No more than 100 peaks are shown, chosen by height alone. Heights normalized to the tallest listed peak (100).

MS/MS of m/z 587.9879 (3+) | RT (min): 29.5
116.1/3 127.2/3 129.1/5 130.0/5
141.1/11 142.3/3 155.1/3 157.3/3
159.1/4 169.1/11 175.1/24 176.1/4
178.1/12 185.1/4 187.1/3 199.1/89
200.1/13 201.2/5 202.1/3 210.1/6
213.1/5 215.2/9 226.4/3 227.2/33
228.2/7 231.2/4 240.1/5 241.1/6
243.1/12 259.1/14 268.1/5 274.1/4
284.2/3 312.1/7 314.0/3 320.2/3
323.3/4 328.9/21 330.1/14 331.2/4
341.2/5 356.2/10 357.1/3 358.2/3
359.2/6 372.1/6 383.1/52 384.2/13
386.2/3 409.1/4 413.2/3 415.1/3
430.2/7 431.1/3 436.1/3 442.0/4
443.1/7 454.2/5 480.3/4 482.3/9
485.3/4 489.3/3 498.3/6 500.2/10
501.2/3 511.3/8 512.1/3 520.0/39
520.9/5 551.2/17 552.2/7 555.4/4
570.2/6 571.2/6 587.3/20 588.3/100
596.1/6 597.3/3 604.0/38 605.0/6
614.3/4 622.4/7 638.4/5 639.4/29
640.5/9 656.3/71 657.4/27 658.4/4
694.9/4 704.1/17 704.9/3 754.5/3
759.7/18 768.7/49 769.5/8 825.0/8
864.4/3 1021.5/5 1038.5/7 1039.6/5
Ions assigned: 175.1: y(1) +R; 430.2: y(3) +VR; 656.3: y(5) +PE; 328.9: y(5)²⁺; 1038.5: y(9); 520.0: y(9)²⁺; 604.0: y(11)²⁺ +PA; 639.4: y(12)²⁺ +A; 704.1: y(13)²⁺ +E; 768.7: y(14)²⁺ +E; 825.0: y(15)²⁺ +I; 227.2: b(2) +II; 356.2: b(3) +E; 485.3: b(4) +E; 243.1: b(4)²⁺; 199.1: a(2); 357.1: b(3) isotope; 657.4: y(5) isotope; 1039.6: y(9) isotope
Best match: IIEEAPAPGIDPEVRR
Certainty: confident
Also possible: none
Chemical formula: C77H128N22O25 | Calculated mass: 1760.9421 Da | Precursor error: -0.1 ppm | Explained intensity: 44% | Bonds covered: 9 of 15 | Source protein: Methylcrotonoyl-CoA carboxylase subunit alpha, mitochondrial (Mccc1, Q5I0C3) | Order not fixed by the main ion series: P6-A7, P8-D11, P12-E13, V14-R15

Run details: Source organism: Rattus norvegicus. The sample: strain: Sprague-Dawley; material: brain lysate pull-down; extract: streptavidin pull-down, in-gel tryptic digest. Peptides were produced with trypsin as the protease. Acquisition: HCD on Orbitrap Fusion Lumos. Low-resolution MS/MS; allow 0.5 m/z on fragment masses.